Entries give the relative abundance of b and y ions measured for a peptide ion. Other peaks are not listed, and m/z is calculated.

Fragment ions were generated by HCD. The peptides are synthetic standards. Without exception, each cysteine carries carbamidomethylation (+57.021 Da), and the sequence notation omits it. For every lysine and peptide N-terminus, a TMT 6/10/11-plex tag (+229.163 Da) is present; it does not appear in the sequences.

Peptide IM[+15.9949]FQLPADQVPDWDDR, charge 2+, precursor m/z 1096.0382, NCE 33
175.119	629	y1
290.146	929	y2
343.254	539	b1
405.173	80	y3
490.290	160	b2
591.252	999	y4
637.358	110	b3
706.279	30	y5
765.417	370	b4
803.332	509	y6
878.501	470	b5
902.400	70	y7
1030.459	470	y8
1145.486	40	y9
1161.618	170	b8
1216.523	20	y10
1289.676	60	b9
1313.576	440	y11
1388.745	80	b10
1426.660	80	y12
1554.718	30	y13

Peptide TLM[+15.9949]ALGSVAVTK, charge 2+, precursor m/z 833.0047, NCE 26
331.218	375	b1
376.276	749	y1
444.302	375	b2
477.323	749	y2
576.392	375	y3
591.337	250	b3
647.429	624	y4
662.374	250	b4
746.497	250	y5
775.459	500	b5
890.551	999	y7
919.512	125	b7
1003.635	250	y8
1018.580	250	b8
1074.672	375	y9
1089.618	250	b9
1188.686	375	b10
1221.707	250	y10
1289.734	125	b11

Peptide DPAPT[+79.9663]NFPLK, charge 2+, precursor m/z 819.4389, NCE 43
345.197	999	b1
376.276	559	y1
442.250	200	b2
489.360	100	y2
513.287	310	b3
586.413	709	y3
733.481	110	y4
847.524	40	y5

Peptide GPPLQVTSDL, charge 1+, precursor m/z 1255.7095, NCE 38
247.129	20	y2
287.192	849	b1
334.161	10	y3
384.244	500	b2
481.297	60	b3
594.381	569	b4
722.440	999	b5
821.508	210	b6
872.472	10	y8
922.556	90	b7
969.525	180	y9
1009.588	20	b8
1124.615	110	b9

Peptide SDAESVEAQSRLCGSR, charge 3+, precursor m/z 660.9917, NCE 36
175.119	537	y1
262.151	37	y2
317.202	112	b1
319.172	137	y3
374.698	37	y6²⁺
418.214	50	y7²⁺
432.229	475	b2
479.203	162	y4
482.243	25	y8²⁺
503.266	175	b3
517.762	999	y9²⁺
582.283	50	y10²⁺
592.287	287	y5
631.817	87	y11²⁺
632.309	587	b4
675.333	387	y12²⁺
695.344	175	b11²⁺
719.341	912	b5
739.854	87	y13²⁺
751.886	75	b12²⁺
775.373	849	y14²⁺
818.409	974	b6
831.901	112	b13²⁺
832.886	212	y15²⁺
835.420	25	y7
860.412	137	b14²⁺
903.928	425	b15²⁺
947.452	687	b7
1018.489	337	b8
1034.516	37	y9
1146.548	412	b9
1163.559	75	y10

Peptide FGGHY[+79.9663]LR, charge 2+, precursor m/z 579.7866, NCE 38
175.119	999	y1
288.203	100	y2
314.674	549	b4²⁺
377.239	270	b1
434.260	90	b2
436.189	639	b5²⁺
491.282	260	b3
492.731	130	b6²⁺
531.233	40	y3
628.340	430	b4
668.292	90	y4
725.313	160	y5
782.335	420	y6
871.370	210	b5

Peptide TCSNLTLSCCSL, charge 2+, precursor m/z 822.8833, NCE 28
219.134	90	y2
379.165	450	y3
539.195	340	y4
626.227	260	y5
692.323	150	b4
805.408	609	b5
840.359	110	y7
906.455	819	b6
1019.539	999	b7
1106.571	559	b8
1266.602	250	b9